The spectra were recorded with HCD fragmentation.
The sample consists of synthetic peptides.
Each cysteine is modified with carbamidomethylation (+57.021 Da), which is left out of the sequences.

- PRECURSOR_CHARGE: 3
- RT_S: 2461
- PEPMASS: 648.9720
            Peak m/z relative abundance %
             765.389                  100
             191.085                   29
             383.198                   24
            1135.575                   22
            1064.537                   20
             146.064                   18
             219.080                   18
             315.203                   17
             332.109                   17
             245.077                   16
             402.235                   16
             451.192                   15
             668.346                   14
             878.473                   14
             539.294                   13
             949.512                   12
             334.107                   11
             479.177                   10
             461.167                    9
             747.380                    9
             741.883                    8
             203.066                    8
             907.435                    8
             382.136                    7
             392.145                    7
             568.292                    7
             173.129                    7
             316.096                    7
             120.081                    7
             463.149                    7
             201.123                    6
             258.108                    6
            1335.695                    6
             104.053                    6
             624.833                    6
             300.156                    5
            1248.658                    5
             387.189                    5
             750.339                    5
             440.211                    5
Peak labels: 315.20: y3 +PAK, 402.24: y4 +S, 539.29: y5 +H, 765.39: y7 +PE, 383.20: y7(2+), 878.47: y8 +L, 949.51: y9 +A, 1064.54: y10 +D, 1135.58: y11 +A, 568.29: y11(2+), 1248.66: y12 +L, 624.83: y12(2+), 1335.70: y13 +S, 741.88: y14(2+) +F, 907.44: y17(2+) +SDE, 219.08: b2 +MS, 334.11: b3 +D, 463.15: b4 +E, 201.12: y2-NH3, 747.38: y7-H2O, 316.10: b3-H2O, 191.09: a2, 203.07: int(SD), 245.08: int(DE), 258.11: int(ADA), 300.16: int(LAD), 332.11: int(SDE), 387.19: int(SLAD), 392.15: int(DEF), 451.19: int(PEHS), 479.18: int(SDEF), 104.05: immonium M, 120.08: immonium F
Likeliest peptide: MSDEFSLADALPEHSPAK
Conf.: 0.99
PTMs: none | Calculated mass: 1943.8935 Da | Explained intensity: 88% | Bond coverage: 14 of 17